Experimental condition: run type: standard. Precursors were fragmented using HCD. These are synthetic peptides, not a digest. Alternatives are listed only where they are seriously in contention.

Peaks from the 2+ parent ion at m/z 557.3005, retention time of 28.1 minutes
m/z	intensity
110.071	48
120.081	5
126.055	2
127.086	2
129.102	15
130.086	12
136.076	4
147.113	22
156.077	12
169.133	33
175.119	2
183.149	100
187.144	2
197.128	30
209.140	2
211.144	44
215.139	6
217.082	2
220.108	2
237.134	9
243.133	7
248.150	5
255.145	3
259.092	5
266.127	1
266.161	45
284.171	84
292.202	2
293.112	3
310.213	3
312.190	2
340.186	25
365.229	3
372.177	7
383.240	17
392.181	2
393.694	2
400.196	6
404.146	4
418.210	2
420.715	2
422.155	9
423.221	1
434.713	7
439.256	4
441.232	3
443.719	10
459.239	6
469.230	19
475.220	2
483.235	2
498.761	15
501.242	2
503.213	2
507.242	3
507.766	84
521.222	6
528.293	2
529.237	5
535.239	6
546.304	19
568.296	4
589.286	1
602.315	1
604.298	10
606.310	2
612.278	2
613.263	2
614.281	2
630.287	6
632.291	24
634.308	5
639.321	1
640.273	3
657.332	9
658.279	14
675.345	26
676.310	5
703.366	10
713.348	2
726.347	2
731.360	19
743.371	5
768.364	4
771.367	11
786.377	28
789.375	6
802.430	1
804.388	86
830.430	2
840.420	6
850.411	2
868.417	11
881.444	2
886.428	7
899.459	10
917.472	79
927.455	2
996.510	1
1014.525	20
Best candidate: VPLEEYVHK (prob. 99%)
Chemical formula: C52H80N12O15
Monoisotopic mass: 1112.5866 Da
Order not shown by the fragments: none
Explained peaks: 110.07: Imm-H | 129.10: y1-H2O | 130.09: y1-NH3 | 136.08: Imm-Y | 147.11: y1 | 169.13: a2 | 183.15: int. PL-CO | 197.13: b2 | 209.14: int. VH-CO | 211.14: int. PL | 215.14: int. LE-CO | 237.13: int. VH | 243.13: int. LE | 259.09: int. EE | 266.16: y2-H2O | 284.17: y2 | 292.20: b3-H2O | 293.11: int. EY | 310.21: b3 | 340.19: int. PLE | 365.23: y3-H2O | 372.18: int. LEE | 383.24: y3 | 392.18: int. EYV | 393.69: y6-H2O(2+) | 400.20: int. YVH | 404.15: int. EEY-H2O | 422.16: int. EEY | 439.26: b4 | 459.24: y7(2+) | 469.23: int. PLEE | 498.76: y8-H2O(2+) | 507.77: y8(2+) | 521.22: int. EEYV | 528.29: y4-H2O | 529.24: int. EYVH | 535.24: int. LEEY | 546.30: y4 | 568.30: b5 | 632.29: int. PLEEY | 657.33: y5-H2O | 675.35: y5 | 703.37: a6 | 713.35: b6-H2O | 731.36: b6 | 786.38: y6-H2O | 802.43: a7 | 804.39: y6 | 830.43: b7 | 899.46: y7-H2O | 917.47: y7 | 996.51: y8-H2O | 1014.53: y8